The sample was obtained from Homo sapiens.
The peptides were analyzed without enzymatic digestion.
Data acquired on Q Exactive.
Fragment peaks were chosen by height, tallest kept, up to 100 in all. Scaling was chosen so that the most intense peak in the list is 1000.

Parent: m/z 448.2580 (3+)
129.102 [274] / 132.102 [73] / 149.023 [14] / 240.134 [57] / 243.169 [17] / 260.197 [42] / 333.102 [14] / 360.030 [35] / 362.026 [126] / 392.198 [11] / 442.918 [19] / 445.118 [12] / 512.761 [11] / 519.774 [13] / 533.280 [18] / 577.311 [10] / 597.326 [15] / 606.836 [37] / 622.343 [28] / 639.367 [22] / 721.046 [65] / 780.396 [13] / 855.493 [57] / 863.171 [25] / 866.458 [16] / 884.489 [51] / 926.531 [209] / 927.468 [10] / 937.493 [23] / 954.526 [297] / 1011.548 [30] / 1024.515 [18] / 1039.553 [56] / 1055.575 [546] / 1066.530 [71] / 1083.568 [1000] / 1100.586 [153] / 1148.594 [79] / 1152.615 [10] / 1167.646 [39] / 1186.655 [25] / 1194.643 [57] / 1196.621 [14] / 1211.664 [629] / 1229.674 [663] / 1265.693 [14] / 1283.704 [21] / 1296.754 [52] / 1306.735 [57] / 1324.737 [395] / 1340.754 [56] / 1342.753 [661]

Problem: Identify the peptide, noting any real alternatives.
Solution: {"RPRQTPFAEKL": "99%"}

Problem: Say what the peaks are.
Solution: {"y1": 132.102, "y2": 260.197, "y10": 1186.655, "b5": 639.367, "b8": 954.526, "b9": 1083.568, "b10": 1211.664, "y2-NH3": 243.169, "b5-NH3": 622.343, "b7-NH3": 866.458, "b8-NH3": 937.493, "b9-H2O++": 533.280, "b10-NH3": 1194.643, "b10-H2O++": 597.326, "a8": 926.531, "a9": 1055.575, "precursor": 1342.753}